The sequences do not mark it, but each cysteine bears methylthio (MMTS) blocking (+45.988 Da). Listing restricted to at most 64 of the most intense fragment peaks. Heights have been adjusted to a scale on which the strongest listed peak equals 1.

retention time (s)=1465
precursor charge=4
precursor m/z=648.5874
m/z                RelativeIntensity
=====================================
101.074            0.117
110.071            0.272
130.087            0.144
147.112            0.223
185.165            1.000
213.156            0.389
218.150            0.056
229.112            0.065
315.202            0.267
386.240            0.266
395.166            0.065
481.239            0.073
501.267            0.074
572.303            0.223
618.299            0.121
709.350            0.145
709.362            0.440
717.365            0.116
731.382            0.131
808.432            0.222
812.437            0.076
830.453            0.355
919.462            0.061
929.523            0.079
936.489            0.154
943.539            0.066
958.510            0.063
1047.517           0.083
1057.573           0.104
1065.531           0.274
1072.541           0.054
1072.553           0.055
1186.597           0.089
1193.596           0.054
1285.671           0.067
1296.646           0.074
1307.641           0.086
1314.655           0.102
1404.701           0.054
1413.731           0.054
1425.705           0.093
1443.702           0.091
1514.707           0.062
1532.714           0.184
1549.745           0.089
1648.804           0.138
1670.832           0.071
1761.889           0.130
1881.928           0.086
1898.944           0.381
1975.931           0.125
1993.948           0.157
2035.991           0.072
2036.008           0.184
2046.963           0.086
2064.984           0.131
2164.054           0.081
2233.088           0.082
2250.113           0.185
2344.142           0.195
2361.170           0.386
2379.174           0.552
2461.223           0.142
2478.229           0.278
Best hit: IVETLHHLVQNNQEQVHADAPAK, 0.99
Formula: C112H179N35O36; Explained intensity: 68%; Cleavages seen: 19 of 22; From protein: Vitellogenin (EOD39_12989, A0A662YPP2); Protein positions: 306-328; Observed mass: 2590.320 Da; Residues whose order the peaks leave open: E3-L5, Q10-N11
Marked peaks:
imm H	110.071
y1-NH3+	130.087
y1+	147.112
a2+	185.165
y2+	218.150
y3+	315.202
y4+	386.240
int(HADA)	395.166
int(ETLH)	481.239
y5+	501.267
y6+	572.303
y7+	709.362
y8+	808.432
b7-H2O+	812.437
b7+	830.453
y9-NH3+	919.462
y9+	936.489
b8+	943.539
y10-H2O+	1047.517
y10+	1065.531
y11+	1193.596
y12+	1307.641
y14-NH3+	1532.714
y14+	1549.745
y15+	1648.804
y16+	1761.889
y17-NH3+	1881.928
y17+	1898.944
y18+	2036.008
y21-H2O+	2361.170
y21+	2379.174
y22-NH3+	2461.223
y22+	2478.229

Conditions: The sample comes from Acipenser baerii. Digestion protease: trypsin. Data were collected on Orbitrap Exploris 480.